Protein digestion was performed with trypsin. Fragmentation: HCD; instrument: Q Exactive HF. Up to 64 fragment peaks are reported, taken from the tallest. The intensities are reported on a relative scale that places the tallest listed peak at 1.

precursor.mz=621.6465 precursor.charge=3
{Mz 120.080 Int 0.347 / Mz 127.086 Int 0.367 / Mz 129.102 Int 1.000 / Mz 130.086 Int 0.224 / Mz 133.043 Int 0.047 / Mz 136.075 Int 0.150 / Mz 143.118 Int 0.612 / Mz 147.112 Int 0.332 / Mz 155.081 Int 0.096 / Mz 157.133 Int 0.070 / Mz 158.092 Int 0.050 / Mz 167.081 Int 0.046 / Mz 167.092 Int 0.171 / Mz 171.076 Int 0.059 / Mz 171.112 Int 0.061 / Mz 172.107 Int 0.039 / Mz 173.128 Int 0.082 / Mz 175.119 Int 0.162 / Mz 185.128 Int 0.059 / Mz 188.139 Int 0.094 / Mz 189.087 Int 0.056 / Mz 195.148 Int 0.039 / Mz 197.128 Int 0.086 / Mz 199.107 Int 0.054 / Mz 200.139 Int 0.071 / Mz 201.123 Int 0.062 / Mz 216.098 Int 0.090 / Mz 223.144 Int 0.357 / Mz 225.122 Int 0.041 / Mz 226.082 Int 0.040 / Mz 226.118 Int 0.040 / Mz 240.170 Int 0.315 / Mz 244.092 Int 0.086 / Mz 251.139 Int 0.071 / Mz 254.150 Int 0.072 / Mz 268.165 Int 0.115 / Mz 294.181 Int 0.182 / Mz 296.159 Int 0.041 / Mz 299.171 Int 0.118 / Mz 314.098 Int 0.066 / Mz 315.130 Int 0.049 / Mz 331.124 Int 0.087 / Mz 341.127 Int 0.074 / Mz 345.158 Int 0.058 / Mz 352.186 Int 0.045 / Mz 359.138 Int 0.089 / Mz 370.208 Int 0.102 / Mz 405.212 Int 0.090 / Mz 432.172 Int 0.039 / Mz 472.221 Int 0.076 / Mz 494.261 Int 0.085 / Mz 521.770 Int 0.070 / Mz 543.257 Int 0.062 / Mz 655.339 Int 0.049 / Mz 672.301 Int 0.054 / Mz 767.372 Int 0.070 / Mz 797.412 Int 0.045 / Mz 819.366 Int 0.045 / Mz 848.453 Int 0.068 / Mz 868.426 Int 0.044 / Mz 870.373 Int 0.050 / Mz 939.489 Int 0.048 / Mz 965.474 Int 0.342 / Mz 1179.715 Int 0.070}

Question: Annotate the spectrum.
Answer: 147.112 (y1) | 294.181 (y2) | 494.261 (y4) | 767.372 (y6) | 868.426 (y7) | 965.474 (y8) | 155.081 (b1) | 268.165 (b2) | 129.102 (y1-H2O) | 130.086 (y1-NH3) | 405.212 (y3-H2O) | 251.139 (b2-NH3) | 352.186 (b3-NH3) | 127.086 (a1) | 240.170 (a2) | 315.130 (internal-QDA) | 331.124 (internal-SQD) | 341.127 (internal-PTC[+57.0215]-H2O) | 345.158 (internal-C[+57.0215]LA) | 359.138 (internal-PTC[+57.0215]) | 432.172 (internal-TSQD) | 472.221 (internal-PTC[+57.0215]L) | 543.257 (internal-PTC[+57.0215]LA) | 672.301 (internal-PTC[+57.0215]LAE) | 120.080 (F immonium) | 133.043 (C(cam) immonium)

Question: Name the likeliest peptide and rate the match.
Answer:
1) [+26.0157]-QLTSQDAKPTC[+57.0215]LAEFK	0.85
2) other	0.15

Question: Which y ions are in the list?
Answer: y1, y2, y4, y6, y7 and y8.

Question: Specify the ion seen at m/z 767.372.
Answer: m/z 767.372 is labelled y6, which refers to the last 6 residues (CLAEFK), charge 1+.

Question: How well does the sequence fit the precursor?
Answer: Calculated m/z: 621.6487; error: -3.6 ppm.

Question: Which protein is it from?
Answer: Protein-tyrosine kinase 2-beta (PTK2B, Q14289), residues 288 to 303.